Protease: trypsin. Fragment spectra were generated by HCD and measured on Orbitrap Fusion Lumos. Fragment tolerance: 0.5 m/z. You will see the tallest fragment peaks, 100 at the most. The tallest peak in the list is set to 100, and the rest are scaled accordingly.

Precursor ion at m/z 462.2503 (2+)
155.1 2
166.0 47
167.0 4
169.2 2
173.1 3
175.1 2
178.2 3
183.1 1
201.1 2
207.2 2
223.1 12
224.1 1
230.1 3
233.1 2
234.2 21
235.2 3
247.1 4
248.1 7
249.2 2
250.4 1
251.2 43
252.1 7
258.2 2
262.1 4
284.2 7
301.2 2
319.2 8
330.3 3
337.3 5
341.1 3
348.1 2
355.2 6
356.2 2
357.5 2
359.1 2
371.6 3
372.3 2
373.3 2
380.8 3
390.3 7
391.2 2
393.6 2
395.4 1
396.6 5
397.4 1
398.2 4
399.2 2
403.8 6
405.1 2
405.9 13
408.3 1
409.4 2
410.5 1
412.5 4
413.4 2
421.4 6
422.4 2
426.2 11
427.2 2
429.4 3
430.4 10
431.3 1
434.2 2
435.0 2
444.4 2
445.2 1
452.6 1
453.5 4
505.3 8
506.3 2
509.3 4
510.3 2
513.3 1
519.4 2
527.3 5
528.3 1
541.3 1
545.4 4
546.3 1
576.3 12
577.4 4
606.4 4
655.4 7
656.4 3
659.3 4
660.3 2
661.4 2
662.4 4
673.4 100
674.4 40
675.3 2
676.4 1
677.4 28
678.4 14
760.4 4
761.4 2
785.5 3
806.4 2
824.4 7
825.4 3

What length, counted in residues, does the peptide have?
9 residues.

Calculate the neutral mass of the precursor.
A neutral mass of 922.486 Da follows from (m/z − 1.00728) × 2.

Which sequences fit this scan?
IHPGEAATK
Conf.: near certain

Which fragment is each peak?
673.4 -> y7 | 251.2 -> b2 | 674.4 -> y7 M+1 | 234.2 -> b2-NH3 | 405.9 -> y8²⁺ | 223.1 -> a2 | 576.3 -> y6 | 319.2 -> y3 | 390.3 -> y4 | 655.4 -> y7-H2O | 248.1 -> y2 | 230.1 -> y2-H2O | 330.3 -> b3-H2O | 372.3 -> y4-H2O | 233.1 -> b2-H2O | 391.2 -> y4 M+1